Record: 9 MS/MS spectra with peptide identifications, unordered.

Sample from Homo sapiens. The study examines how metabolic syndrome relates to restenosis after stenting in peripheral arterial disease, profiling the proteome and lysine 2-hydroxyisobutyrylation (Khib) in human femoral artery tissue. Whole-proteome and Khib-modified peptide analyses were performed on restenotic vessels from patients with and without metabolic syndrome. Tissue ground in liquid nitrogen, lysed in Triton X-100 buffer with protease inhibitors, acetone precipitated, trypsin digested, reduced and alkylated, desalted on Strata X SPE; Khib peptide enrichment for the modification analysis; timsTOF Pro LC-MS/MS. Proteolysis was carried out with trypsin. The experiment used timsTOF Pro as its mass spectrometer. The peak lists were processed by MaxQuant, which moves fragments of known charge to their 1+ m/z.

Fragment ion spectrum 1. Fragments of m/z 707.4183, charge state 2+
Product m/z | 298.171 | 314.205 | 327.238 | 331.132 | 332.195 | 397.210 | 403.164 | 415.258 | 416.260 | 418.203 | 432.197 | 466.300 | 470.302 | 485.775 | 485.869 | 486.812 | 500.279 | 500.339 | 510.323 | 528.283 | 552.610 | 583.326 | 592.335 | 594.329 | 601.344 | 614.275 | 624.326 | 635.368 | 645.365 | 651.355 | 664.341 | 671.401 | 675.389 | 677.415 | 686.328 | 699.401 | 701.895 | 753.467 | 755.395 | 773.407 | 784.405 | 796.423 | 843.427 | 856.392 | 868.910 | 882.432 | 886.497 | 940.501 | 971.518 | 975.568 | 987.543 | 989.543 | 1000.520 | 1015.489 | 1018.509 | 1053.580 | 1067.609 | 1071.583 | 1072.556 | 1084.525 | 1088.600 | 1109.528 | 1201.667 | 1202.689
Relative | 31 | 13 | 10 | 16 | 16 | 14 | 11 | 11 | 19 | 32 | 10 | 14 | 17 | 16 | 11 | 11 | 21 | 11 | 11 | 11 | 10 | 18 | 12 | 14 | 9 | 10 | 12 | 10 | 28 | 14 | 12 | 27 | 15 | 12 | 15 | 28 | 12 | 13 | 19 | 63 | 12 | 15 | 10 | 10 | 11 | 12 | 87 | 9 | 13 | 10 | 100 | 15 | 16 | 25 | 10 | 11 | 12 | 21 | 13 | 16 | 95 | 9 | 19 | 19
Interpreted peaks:
* 987.543 = y_8
* 1088.600 = y_9
* 886.497 = y_7
* 773.407 = y_6
* 418.203 = y_3
* 1071.583 = y_9-NH3
* 1201.667 = y_10
* 755.395 = y_6-H2O
* 314.205 = int(VLT)
* 592.335 = y_10-H2O^2
* 510.323 = b_5-H2O
* 601.344 = y_10^2
ID: IVLTTLEIIQDR
ID confidence: very strong, 99%
Explained intensity: 39%
Bonds covered: 6 of 11
Protein's organism: Homo sapiens
Measured neutral mass: 1412.822 Da

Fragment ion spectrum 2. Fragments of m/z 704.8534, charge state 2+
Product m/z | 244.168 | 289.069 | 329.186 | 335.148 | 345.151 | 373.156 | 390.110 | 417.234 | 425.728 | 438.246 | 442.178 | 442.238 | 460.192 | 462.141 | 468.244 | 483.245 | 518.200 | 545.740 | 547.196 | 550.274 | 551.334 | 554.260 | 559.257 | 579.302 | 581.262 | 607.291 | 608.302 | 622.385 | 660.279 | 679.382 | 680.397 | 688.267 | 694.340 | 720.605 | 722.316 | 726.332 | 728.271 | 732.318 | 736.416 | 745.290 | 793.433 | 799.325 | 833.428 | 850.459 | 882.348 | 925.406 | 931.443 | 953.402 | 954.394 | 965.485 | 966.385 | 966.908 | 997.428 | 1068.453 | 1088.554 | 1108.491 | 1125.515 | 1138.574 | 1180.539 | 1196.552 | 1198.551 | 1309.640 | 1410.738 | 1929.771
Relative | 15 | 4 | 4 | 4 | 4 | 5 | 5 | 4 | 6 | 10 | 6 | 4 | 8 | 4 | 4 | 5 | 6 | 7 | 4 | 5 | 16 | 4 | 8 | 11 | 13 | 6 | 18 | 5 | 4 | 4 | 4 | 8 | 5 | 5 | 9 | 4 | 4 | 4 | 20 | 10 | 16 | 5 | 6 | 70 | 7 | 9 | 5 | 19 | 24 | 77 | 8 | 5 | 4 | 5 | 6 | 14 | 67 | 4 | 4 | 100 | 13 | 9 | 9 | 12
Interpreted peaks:
* 1196.552 = y_13
* 965.485 = y_11
* 850.459 = y_10
* 1125.515 = y_12
* 736.416 = y_8
* 793.433 = y_9
* 551.334 = y_5
* 244.168 = y_2
* 1108.491 = y_12-NH3
* 438.246 = y_4
* 1309.640 = y_14
* 559.257 = b_5
* 425.728 = y_10^2
* 833.428 = y_10-NH3
* 390.110 = int(C[Carbamidomethyl]DGG)
* 483.245 = y_11^2
* 554.260 = y_12-H2O^2
* 679.382 = y_7
ID: VIAC[Carbamidomethyl]DGGGGALGHPK
ID confidence: very strong, 99%
Explained intensity: 59%
Bonds covered: 11 of 14
Protein's organism: Homo sapiens
Measured neutral mass: 1407.692 Da

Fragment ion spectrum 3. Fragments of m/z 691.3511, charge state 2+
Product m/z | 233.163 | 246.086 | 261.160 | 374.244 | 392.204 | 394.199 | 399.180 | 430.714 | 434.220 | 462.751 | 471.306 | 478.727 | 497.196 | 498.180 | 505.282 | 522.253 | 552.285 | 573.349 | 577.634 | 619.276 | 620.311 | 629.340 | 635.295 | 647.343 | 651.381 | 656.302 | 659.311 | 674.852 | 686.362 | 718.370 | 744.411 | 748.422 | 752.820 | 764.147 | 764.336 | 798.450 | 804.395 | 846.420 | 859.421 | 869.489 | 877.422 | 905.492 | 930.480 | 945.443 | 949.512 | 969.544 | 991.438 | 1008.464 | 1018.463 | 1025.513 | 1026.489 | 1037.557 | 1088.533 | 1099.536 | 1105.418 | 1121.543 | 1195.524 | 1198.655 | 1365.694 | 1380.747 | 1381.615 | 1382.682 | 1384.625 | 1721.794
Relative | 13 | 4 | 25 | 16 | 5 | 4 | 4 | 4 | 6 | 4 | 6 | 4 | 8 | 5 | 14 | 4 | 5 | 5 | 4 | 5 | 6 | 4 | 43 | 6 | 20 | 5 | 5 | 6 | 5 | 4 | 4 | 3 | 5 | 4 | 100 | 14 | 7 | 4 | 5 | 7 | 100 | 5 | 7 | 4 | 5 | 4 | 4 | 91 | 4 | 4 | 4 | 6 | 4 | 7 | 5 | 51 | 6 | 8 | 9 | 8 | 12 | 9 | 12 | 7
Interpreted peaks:
* 764.336 = y_6
* 877.422 = y_7
* 1008.464 = y_8
* 1121.543 = y_9
* 635.295 = y_5
* 261.160 = b_2
* 374.244 = b_3
* 505.282 = b_4
* 233.163 = a_2
* 930.480 = b_8-H2O
* 434.220 = y_3
* 859.421 = y_7-H2O
* 991.438 = y_8-NH3
ID: LFIMLENSQMR
ID confidence: very strong, 99%
Explained intensity: 61%
Bonds covered: 6 of 10
Protein's organism: Homo sapiens
Measured neutral mass: 1380.688 Da

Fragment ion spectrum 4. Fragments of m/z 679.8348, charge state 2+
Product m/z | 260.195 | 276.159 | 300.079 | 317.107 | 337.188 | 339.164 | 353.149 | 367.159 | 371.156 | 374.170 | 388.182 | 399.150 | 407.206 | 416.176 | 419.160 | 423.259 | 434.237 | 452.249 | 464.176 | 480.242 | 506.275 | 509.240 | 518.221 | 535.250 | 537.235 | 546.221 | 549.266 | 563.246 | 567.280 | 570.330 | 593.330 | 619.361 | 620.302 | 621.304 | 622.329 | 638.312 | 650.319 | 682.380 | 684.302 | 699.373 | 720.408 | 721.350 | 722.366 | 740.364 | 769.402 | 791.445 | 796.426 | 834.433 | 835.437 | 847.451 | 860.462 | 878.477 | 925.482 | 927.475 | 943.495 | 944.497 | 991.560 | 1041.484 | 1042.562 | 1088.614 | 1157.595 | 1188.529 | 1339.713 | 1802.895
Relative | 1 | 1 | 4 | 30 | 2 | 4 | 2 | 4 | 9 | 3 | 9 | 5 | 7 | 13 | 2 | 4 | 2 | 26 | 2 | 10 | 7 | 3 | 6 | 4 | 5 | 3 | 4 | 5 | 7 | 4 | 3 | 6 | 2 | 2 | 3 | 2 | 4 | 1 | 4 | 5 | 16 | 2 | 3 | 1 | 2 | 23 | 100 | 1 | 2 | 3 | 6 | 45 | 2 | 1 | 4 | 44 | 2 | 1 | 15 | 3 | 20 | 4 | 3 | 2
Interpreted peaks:
* 796.426 = y_6
* 388.182 = b_7-NH3^2
* 371.156 = b_4-CH4SO
* 506.275 = y_8^2
* 567.280 = y_4
* 563.246 = b_5
* 650.319 = y_5-H2O
* 549.266 = y_4-H2O
* 546.221 = b_5-NH3
ID: AM[Oxidation]ESKKTYEQK
ID confidence: strong, 85%
Explained intensity: 28%
Bonds covered: 3 of 10
Protein's organism: Homo sapiens
Measured neutral mass: 1357.655 Da

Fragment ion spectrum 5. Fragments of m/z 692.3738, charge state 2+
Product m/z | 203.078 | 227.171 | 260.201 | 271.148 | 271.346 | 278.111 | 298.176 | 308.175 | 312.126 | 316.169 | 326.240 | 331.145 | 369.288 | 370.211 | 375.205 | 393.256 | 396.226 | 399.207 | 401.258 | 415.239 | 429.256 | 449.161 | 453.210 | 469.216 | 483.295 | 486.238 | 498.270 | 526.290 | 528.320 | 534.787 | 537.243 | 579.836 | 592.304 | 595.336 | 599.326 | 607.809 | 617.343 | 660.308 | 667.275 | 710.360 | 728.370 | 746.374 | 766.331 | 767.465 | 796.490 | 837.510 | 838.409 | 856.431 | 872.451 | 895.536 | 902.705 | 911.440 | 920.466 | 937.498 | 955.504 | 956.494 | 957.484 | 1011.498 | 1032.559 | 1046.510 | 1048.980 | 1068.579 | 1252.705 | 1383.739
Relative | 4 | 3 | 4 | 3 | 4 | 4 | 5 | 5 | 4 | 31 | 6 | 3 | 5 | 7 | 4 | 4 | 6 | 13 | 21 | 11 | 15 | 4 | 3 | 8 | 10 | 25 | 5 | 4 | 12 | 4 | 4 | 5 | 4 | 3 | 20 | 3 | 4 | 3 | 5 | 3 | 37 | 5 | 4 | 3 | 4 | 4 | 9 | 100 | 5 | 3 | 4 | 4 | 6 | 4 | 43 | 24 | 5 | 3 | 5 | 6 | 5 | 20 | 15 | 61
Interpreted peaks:
* 856.431 = y_7
* 1383.739 = parent
* 955.504 = y_8
* 728.370 = y_6
* 316.169 = b_3
* 486.238 = y_4
* 401.258 = a_4
* 599.326 = y_5
* 1068.579 = y_9
* 429.256 = b_4
* 1252.705 = y_11
* 399.207 = y_3
* 528.320 = b_5
* 838.409 = y_7-H2O
* 469.216 = y_4-NH3
* 937.498 = y_8-H2O
* 534.787 = y_9^2
* 526.290 = y_9-NH3^2
* 710.360 = y_6-H2O
ID: MALLVQELSSHR
ID confidence: very strong, 99%
Explained intensity: 67%
Bonds covered: 8 of 11
Protein's organism: Homo sapiens
Measured neutral mass: 1382.733 Da

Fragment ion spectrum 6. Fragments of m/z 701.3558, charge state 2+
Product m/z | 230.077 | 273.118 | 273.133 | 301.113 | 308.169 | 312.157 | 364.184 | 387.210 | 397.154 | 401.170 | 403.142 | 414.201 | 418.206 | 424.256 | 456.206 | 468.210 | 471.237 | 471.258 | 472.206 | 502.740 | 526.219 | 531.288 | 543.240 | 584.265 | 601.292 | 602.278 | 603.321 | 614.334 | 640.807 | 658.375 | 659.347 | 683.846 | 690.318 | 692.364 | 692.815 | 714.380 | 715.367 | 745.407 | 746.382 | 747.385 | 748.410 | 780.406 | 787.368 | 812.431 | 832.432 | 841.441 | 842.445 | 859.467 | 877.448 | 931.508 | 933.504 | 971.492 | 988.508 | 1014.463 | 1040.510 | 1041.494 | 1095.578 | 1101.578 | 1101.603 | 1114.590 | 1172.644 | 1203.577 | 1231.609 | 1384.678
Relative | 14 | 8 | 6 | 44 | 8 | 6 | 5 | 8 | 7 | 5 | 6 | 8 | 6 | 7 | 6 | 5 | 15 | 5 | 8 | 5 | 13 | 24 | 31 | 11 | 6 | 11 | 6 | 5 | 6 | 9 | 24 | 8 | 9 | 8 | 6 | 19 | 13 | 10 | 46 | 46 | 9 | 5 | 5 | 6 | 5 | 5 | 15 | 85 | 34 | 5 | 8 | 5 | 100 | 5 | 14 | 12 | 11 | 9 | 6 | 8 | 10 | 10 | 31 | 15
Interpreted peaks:
* 988.508 = y_8
* 859.467 = y_7
* 746.382 = y_6
* 301.113 = b_3
* 543.240 = b_5
* 531.288 = y_4
* 659.347 = y_5
* 842.445 = y_7-NH3
* 230.077 = b_2
* 526.219 = b_5-NH3
* 1172.644 = y_10
* 1101.578 = y_9
* 414.201 = b_4
* 273.118 = a_3
* 418.206 = y_3
* 401.170 = y_3-NH3
* 841.441 = y_7-H2O
* 971.492 = y_8-NH3
ID: DNALELSQLENR
ID confidence: strong, 90%
Explained intensity: 50%
Bonds covered: 8 of 11
Protein's organism: Homo sapiens
Measured neutral mass: 1400.697 Da

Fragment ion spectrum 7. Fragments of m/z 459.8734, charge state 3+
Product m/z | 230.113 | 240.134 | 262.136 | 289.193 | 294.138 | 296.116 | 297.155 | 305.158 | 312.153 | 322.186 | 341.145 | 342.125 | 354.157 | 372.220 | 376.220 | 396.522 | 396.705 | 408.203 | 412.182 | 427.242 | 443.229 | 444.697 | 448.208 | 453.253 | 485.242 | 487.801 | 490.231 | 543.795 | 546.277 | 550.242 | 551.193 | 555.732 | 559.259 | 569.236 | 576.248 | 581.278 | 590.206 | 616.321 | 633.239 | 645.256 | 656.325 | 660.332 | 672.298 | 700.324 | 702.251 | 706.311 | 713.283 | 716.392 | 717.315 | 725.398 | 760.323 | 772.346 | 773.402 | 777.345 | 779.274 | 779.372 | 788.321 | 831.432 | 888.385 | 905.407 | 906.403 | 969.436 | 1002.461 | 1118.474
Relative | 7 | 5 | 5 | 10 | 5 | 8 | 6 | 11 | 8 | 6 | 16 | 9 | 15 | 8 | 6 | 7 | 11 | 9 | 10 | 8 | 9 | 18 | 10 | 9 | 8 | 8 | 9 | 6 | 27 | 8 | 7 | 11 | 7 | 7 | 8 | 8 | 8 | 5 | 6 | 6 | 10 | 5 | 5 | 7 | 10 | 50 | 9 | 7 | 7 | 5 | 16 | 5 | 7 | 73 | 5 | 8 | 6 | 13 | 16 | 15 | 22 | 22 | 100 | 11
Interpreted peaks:
* 1002.461 = y_8
* 777.345 = y_6
* 706.311 = y_5
* 546.277 = y_4
* 444.697 = y_7-NH3^2
* 341.145 = int(DPQ)
* 760.323 = y_6-NH3
* 888.385 = y_7-NH3
* 905.407 = y_7
* 305.158 = y_2-NH3
* 412.182 = int(DPQA)
* 312.153 = b_3-CH4SO
* 550.242 = y_9-H2O^2
* 322.186 = y_2
* 297.155 = int(PQA)
* 672.298 = b_6
ID: LM[Oxidation]DPQAC[Carbamidomethyl]SHFR
ID confidence: very strong, 99%
Explained intensity: 49%
Bonds covered: 6 of 10
Protein's organism: Homo sapiens
Measured neutral mass: 1376.598 Da

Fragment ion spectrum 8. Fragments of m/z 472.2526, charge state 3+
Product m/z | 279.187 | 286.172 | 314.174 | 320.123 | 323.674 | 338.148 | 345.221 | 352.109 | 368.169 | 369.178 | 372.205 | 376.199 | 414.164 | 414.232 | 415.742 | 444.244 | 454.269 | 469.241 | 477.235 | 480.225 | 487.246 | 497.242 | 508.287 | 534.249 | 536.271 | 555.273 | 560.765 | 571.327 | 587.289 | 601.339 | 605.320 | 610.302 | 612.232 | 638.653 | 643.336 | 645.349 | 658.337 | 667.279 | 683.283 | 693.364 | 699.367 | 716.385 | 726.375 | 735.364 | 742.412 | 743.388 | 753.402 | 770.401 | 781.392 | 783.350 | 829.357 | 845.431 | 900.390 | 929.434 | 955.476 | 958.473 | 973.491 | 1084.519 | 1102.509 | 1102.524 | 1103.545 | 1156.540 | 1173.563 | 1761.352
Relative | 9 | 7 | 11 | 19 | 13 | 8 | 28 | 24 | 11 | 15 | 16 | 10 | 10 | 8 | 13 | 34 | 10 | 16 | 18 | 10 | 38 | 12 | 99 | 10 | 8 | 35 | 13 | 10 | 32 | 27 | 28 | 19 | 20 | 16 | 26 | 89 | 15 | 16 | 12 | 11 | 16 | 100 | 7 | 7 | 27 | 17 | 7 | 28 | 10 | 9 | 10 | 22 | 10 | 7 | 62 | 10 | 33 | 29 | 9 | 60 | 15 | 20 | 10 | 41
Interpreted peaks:
* 716.385 = y_6
* 508.287 = y_4
* 645.349 = y_5
* 955.476 = y_8-H2O
* 1102.524 = y_9
* 487.246 = y_8^2
* 973.491 = y_8
* 587.289 = y_10^2
* 1084.519 = y_9-H2O
* 770.401 = b_7
* 345.221 = y_3
* 742.412 = a_7
* 845.431 = y_7
* 1156.540 = y_10-NH3
* 699.367 = b_6
* 314.174 = int(LAE)
* 1173.563 = y_10
* 338.148 = int(EAH)
ID: KLAEQEAHYAVR
ID confidence: very strong, 98%
Explained intensity: 51%
Bonds covered: 8 of 11
Protein's organism: Homo sapiens
Measured neutral mass: 1413.736 Da

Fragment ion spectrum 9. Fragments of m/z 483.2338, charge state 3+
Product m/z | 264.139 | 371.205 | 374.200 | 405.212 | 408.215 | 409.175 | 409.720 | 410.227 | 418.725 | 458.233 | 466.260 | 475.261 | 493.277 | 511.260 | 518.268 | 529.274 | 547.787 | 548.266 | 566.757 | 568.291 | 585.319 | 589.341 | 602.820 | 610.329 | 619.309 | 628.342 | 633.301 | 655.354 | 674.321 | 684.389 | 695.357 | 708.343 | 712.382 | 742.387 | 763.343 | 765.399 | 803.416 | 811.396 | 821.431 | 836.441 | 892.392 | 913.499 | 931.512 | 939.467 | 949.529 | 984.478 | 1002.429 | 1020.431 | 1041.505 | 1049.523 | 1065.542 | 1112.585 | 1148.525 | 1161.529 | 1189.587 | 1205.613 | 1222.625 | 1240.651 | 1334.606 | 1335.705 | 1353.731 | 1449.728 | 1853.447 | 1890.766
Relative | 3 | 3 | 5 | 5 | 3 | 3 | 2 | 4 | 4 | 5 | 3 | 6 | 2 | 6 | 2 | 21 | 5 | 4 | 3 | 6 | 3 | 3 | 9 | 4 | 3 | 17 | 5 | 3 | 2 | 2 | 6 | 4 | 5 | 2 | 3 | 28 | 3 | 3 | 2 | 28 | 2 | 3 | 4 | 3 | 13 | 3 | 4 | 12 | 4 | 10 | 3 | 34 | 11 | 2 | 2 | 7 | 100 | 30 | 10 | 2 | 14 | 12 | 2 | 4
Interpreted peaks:
* 1020.431 = y_8
* 1148.525 = y_9
* 1334.606 = y_10
* 633.301 = y_5
* 518.268 = y_4
ID: LWKEEEDGQWK
ID confidence: strong, 90%
Explained intensity: 8%
Bonds covered: 5 of 10
Protein's organism: Homo sapiens
Measured neutral mass: 1446.680 Da